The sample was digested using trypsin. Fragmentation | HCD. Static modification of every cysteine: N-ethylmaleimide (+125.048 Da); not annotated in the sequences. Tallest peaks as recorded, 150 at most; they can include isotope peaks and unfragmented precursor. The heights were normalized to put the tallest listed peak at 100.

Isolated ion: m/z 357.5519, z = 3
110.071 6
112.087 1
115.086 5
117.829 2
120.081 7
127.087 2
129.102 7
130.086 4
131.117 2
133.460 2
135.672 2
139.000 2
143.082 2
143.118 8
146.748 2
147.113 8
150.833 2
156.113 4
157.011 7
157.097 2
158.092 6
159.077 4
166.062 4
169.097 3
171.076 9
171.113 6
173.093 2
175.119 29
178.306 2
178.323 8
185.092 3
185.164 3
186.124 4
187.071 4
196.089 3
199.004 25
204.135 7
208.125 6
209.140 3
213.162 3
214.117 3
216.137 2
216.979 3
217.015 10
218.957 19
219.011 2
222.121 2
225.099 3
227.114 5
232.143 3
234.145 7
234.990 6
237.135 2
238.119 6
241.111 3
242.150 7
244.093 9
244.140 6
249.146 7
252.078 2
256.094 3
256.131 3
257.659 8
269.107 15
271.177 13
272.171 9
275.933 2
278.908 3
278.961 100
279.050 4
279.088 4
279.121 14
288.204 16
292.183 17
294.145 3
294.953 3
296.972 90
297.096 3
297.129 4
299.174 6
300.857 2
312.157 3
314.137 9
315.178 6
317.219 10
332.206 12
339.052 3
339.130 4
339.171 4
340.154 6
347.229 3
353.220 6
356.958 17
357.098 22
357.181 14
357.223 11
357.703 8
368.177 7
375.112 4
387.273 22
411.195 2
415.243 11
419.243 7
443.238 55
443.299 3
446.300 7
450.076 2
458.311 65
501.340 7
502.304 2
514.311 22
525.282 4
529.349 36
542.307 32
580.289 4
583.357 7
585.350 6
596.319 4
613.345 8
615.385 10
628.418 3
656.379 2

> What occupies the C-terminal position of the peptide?
Arginine (R).

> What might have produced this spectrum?
SRAQVAAVLR
Certainty: 0.99

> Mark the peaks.
112.087 [imm. R-NH3]; 158.092 [b3²⁺]; 175.119 [y1]; 222.121 [b4²⁺]; 227.114 [b2-NH3]; 242.150 [VAA internal]; 244.140 [b2]; 271.177 [y2-NH3]; 288.204 [y2]; 299.174 [AQV internal]; 315.178 [b3]; 387.273 [y3]; 415.243 [a4]; 443.238 [b4]; 458.311 [y4]; 514.311 [a5]; 525.282 [b5-NH3]; 529.349 [y5]; 542.307 [b5]; 585.350 [a6]; 596.319 [b6-NH3]; 613.345 [b6]; 628.418 [y6]

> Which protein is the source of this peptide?
Phospho-2-dehydro-3-deoxyheptonate aldolase (Rt10032_c15g5458, A0A511KM66, Rhodotorula toruloides), residues 73 to 82; number of other genes with the same peptide: 2.

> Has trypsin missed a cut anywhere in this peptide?
1, namely after R2.